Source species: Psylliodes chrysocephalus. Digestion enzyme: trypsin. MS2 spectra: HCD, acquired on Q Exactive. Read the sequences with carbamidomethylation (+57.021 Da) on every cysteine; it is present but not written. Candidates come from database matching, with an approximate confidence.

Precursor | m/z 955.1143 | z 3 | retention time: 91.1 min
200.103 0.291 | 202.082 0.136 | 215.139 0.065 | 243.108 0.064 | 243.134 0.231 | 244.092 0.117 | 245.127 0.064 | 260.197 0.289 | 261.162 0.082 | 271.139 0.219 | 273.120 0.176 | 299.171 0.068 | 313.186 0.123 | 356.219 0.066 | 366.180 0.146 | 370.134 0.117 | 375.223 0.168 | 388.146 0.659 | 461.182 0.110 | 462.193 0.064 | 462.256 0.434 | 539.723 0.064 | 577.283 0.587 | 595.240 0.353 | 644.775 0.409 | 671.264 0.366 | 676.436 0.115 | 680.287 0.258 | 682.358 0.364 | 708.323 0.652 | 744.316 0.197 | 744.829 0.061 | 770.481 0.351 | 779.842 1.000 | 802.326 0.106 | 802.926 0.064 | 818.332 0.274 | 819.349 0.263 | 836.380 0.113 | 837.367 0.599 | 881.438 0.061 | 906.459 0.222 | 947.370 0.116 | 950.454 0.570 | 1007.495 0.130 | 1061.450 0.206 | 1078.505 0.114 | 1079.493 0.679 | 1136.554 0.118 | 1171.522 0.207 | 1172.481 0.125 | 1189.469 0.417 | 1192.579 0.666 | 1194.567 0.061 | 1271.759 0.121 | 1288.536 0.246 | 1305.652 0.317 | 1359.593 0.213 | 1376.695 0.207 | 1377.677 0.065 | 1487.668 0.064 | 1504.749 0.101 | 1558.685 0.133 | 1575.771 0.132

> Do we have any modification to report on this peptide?
Reportable modification: yes; deamidation on N23.

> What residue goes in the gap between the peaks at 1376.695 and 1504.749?
The gap equals 128.054 and corresponds to glutamine (Q), which has a residue mass of 128.059.

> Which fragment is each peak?
260.197: y2 +LK; 375.223: y3 +D; 462.256: y4 +S; 577.283: y5 +N[+0.9840]; 708.323: y6 +M; 837.367: y7 +E; 950.454: y8 +L; 1079.493: y9 +E; 1192.579: y10 +L; 1305.652: y11 +L; 1376.695: y12 +A; 1504.749: y13 +Q; 1575.771: y14 +A; 202.082: b3 +SGG; 273.120: b4 +A; 388.146: b5 +D; 671.264: b8 +PDA; 818.332: b9 +F; 947.370: b10 +E; 1189.469: b12 +NQ; 1288.536: b13 +V; 1359.593: b14 +A; 1558.685: b16 +QA; 819.349: y7-H2O; 370.134: b5-H2O; 245.127: a4; 200.103: internal AQ; 215.139: internal LE-CO; 243.108: internal NQ; 243.134: internal LE; 244.092: internal EN; 271.139: internal AQA; 299.171: internal QVA; 313.186: internal QAL; 356.219: internal LLE

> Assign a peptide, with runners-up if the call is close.
1) SGGADPDAFENQVAQALLELEMN[+0.9840]SDLK	0.99

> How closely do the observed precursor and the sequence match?
We calculate m/z 955.1149, so the error is -0.7 ppm.

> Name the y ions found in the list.
y2, y3, y4, y5, y6, y7, y8, y9, y10, y11, y12, y13 and y14.

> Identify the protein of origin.
40S ribosomal protein S7 (PSYICH_LOCUS10827, A0A9P0D264), residues 8 to 34.